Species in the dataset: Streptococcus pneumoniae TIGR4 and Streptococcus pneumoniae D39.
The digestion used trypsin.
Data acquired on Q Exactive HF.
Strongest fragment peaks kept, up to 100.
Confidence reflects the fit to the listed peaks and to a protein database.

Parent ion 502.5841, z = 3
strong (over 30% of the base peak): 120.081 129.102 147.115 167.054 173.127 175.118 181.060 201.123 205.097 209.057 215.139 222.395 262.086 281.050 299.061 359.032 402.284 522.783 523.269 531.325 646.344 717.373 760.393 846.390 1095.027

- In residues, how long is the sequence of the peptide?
  Residue count: 13.

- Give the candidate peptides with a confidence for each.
  1. NM(+15.99)SIAQQADEVRK, probability 99%

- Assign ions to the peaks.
  129.102 y1-H2O
646.344 y5
531.325 y4
147.115 y1
402.284 y3
522.783 y9++
262.086 b2

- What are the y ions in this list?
  y1, y3, y4, y5 and y9.

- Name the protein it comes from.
  Inosine-5'-monophosphate dehydrogenase (guaB, A0A0H2ZNT2, Streptococcus pneumoniae), residues 77 to 89.

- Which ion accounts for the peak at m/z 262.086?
  The signal at m/z 262.086 corresponds to b2, namely the first 2 residues (NM), charge 1+.

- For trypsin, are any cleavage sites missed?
  Yes: after R12 (1 in all).